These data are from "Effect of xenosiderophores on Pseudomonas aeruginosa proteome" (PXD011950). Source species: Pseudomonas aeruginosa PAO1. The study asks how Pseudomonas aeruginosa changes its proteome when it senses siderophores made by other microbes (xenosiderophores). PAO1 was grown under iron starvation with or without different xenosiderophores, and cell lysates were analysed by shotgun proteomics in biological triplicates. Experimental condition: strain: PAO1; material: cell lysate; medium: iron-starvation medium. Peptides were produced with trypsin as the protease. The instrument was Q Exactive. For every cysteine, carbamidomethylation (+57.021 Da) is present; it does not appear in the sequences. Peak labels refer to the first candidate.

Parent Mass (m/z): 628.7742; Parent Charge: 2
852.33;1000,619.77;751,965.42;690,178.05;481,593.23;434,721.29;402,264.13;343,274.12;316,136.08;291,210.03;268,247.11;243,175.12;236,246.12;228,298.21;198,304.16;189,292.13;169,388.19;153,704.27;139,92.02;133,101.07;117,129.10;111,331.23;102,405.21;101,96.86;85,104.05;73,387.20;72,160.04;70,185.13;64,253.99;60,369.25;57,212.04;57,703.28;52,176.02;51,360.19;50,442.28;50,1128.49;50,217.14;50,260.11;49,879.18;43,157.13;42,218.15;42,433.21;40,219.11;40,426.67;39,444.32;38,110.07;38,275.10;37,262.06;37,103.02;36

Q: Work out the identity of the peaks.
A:
- 175.12: y1
- 304.16: y2
- 433.21: y3
- 593.23: y4
- 721.29: y5
- 852.33: y6
- 426.67: y6^2
- 965.42: y7
- 1128.49: y8
- 292.13: b2
- 405.21: b3
- 703.28: y5-18
- 704.27: y5-17
- 274.12: b2-18
- 275.10: b2-17
- 387.20: b3-18
- 388.19: b3-17
- 101.07: a1
- 264.13: a2
- 619.77: prec-18^2
- 260.11: internal-MQ
- 104.05: M immonium
- 136.08: Y immonium

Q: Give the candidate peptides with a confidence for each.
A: QYIMQCEER
P(correct): 99%

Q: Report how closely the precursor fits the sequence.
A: Error +1.0 ppm vs. calculated m/z 628.7735.

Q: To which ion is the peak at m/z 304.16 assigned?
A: m/z 304.16: y2, the last 2 residues (ER), charge 1+.

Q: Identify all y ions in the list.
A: y1, y2, y3, y4, y5, y6, y7 and y8.

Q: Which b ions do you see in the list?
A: b2 and b3.